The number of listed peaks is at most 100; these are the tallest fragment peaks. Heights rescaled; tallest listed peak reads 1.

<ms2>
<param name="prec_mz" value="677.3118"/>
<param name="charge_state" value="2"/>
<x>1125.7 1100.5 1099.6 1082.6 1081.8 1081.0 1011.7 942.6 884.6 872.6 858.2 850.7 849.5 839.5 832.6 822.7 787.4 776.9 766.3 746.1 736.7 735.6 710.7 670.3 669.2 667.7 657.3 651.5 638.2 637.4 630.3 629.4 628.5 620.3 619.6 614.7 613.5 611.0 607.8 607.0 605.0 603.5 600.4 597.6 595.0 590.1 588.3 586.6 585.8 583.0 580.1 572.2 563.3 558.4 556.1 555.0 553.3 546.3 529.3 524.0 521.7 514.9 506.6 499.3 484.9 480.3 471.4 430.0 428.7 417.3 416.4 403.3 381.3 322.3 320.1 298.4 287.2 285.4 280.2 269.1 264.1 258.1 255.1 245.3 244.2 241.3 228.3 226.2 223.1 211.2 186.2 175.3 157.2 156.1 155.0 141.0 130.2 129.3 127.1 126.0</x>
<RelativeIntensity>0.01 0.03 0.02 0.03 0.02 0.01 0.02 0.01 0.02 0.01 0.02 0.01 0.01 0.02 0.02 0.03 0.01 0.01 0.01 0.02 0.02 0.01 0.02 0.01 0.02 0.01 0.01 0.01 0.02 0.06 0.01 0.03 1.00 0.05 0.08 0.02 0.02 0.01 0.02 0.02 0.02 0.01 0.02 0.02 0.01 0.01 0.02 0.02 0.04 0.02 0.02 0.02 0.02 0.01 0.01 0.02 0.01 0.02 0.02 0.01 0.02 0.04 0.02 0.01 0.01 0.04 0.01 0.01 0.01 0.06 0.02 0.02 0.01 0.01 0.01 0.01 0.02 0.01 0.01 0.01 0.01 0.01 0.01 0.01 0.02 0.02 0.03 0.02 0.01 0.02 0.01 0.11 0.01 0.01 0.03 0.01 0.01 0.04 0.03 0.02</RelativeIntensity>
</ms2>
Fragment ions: y1 (175.3), b2 (228.3), y3 (417.3), y7(2+) (480.3), y8-98(2+) (514.9), y4-17 (529.3), y4 (546.3), precursor-98(2+) (628.5), b9-98 (1081.8)
What it could be:
1) INS(+79.97)QREEIER, 99%
Modifications: phosphorylation on S3
Molecular formula: C51H89N18O23P
Error: +0.4 ppm
Protein match: Serine/threonine-protein kinase tousled-like 2 (TLK2, Q86UE8)
Location: 328-337
Organism: Homo sapiens
Order taken from the database: I1-N2, Q4-E6, I8-E9

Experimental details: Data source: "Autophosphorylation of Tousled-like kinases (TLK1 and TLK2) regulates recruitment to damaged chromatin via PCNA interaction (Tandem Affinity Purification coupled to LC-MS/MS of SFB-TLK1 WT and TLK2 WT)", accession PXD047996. Taxonomy: Homo sapiens. Recorded for this sample: strain: HEK293T; material: cell lysate, soluble fraction; genotype: overexpression of SFB-tagged TLK2 wild type; treatment: bait SFB-TLK2; time: 24 hours after transfection; medium: DMEM with 10% fetal bovine serum; extract: tandem affinity purification (streptavidin, S-protein). Acquisition instrument: Orbitrap Fusion. MS2 resolution: low (0.5 m/z tolerance).